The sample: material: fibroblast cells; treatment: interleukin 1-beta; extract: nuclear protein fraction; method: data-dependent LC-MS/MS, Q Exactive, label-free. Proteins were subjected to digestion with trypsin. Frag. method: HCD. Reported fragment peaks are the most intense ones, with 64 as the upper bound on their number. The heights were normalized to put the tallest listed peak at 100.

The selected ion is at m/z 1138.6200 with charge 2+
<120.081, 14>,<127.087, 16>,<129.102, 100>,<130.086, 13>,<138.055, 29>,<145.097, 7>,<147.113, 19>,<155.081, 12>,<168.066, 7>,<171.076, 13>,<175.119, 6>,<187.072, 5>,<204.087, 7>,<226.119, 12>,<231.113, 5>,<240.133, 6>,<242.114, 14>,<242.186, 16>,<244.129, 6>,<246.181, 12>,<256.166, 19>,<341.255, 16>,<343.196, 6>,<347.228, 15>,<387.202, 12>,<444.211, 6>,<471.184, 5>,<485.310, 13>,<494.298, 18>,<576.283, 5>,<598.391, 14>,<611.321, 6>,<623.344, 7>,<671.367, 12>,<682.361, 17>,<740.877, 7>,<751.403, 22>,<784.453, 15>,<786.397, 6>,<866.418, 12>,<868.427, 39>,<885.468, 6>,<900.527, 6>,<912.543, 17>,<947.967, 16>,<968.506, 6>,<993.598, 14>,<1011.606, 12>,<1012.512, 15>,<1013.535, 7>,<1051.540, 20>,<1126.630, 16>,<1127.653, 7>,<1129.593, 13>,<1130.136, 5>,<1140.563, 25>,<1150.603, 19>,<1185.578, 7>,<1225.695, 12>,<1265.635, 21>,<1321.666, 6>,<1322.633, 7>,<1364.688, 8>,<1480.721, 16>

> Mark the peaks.
147.113 y1
246.181 y2
347.228 y3
494.298 y4
623.344 y5
751.403 y6
866.418 y7
1051.540 y9
1150.603 y10
1265.635 y11
1364.688 y12
968.506 y18++
242.186 b2
341.255 b3
485.310 b5
598.391 b6
784.453 b8
912.543 b9
1011.606 b10
1126.630 b11
1225.695 b12
129.102 y1-H2O
130.086 y1-NH3
993.598 b10-H2O
1130.136 precursor-NH3++
187.072 GE internal
244.129 KD internal
343.196 KVD internal
120.081 F immonium

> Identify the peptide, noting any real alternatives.
- IKVSGLGEKVDVGKDQEFTVK (0.90)

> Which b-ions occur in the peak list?
b2, b3, b5, b6, b8, b9, b10, b11 and b12.